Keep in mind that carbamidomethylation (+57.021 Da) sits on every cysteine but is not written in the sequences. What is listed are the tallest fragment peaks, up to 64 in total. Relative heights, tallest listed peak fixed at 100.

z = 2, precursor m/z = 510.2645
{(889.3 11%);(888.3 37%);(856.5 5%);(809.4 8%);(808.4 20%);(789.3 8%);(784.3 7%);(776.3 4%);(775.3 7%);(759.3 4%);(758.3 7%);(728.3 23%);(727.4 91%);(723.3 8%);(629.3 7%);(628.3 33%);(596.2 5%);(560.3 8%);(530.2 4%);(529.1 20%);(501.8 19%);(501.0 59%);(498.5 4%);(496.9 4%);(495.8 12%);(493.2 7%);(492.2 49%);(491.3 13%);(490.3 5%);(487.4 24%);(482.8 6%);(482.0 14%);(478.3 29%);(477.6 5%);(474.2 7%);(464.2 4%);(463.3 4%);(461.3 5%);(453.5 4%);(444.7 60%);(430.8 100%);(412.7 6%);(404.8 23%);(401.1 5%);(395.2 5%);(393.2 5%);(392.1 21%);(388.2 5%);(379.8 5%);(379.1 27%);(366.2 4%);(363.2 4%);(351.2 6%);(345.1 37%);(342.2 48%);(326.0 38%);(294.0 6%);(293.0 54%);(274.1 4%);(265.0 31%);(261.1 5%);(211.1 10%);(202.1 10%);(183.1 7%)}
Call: YEVVHM[Oxidation]LL (confidence 0.99)
Modifications: oxidation on M6; Chemical formula: C47H74N10O13S; Cleavages seen: 6 of 7; Peptide ends: one end was not made by the enzyme; Stretches of unproven order: H5-M6
Identified fragments: 727.4: y(6) | 444.7: b(7)++ | 501.0: p-H2O++ | 293.0: b(2) | 888.3: b(7) | 628.3: y(5) | 265.0: a(2) | 728.3: y(6) M+1 | 392.1: b(3) or y(3) | 529.1: y(4) | 491.3: b(4) | 889.3: b(7) M+1 | 629.3: y(5) M+1 | 775.3: b(6) | 856.5: y(7) | 776.3: b(6) M+1 | 530.2: y(4) M+1

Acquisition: Sample conditions: run type: standard; material: synthetic tryptic peptide pool. Acquisition: CID on Orbitrap Fusion ETD. Fragment tolerance: 0.5 m/z. Material: synthetic peptides.